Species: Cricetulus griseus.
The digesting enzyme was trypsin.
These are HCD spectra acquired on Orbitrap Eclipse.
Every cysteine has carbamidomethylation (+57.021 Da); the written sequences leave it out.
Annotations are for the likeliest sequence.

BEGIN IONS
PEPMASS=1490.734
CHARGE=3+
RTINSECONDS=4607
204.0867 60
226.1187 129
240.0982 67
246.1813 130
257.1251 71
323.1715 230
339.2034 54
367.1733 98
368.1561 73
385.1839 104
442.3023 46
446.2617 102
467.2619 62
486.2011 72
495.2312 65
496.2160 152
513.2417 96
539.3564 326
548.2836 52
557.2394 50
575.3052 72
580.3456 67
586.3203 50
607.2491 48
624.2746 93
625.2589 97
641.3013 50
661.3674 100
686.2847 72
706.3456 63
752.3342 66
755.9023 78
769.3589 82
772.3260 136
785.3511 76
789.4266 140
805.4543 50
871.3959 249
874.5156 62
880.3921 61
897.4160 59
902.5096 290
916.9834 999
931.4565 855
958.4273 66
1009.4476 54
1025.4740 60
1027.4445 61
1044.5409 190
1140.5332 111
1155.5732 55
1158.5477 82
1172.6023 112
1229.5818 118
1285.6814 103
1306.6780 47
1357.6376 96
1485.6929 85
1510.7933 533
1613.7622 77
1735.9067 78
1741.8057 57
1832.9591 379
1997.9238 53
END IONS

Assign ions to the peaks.
246.18 -> y2 +VK, 446.26 -> y4 +AE, 575.31 -> y5 +E, 706.35 -> y6 +M, 931.46 -> y8 +PQ, 1044.54 -> y9 +L, 1172.60 -> y10 +Q, 1285.68 -> y11 +I, 1510.79 -> y13 +PQ, 755.90 -> y13^2, 1735.91 -> y15 +PQ, 1832.96 -> y16 +P, 916.98 -> y16^2, 367.17 -> b3 +TQH, 496.22 -> b4 +E, 625.26 -> b5 +E, 772.33 -> b6 +F, 871.40 -> b7 +V, 958.43 -> b8 +S, 1158.55 -> b10 +SL, 1229.58 -> b11 +A, 1357.64 -> b12 +Q, 1485.69 -> b13 +Q, 1613.76 -> b14 +Q, 1741.81 -> b15 +Q, 1997.92 -> b17 +QQ, 1155.57 -> y10-NH3, 240.10 -> b4-NH3^2, 607.25 -> b5-H2O, 1027.44 -> b9-H2O, 1140.53 -> b10-H2O, 226.12 -> internal QP, 257.13 -> internal QQ, 323.17 -> internal QPP, 339.20 -> internal PQI, 385.18 -> internal QQQ, 467.26 -> internal QPQI, 486.20 -> internal PQME, 513.24 -> internal QQQQ, 548.28 -> internal PPQPQ, 557.24 -> internal PQMEA, 580.35 -> internal PQIQL, 661.37 -> internal PPQPQI, 686.28 -> internal PQMEAE

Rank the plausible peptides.
  TQHEEFVSSLAQQQQQQQQQQQPPQPQIQLPQMEAEVK - confident, 99%

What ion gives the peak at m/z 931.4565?
The peak at m/z 931.4565 comes from y8, that is, the last 8 residues (PQMEAEVK), charge 1+.

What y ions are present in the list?
y2, y4, y5, y6, y8, y9, y10, y11, y13, y15 and y16.

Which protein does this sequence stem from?
Calcium homeostasis endoplasmic reticulum protein isoform X3 (Cherp, A0A9J7H7E3), residues 330 to 367.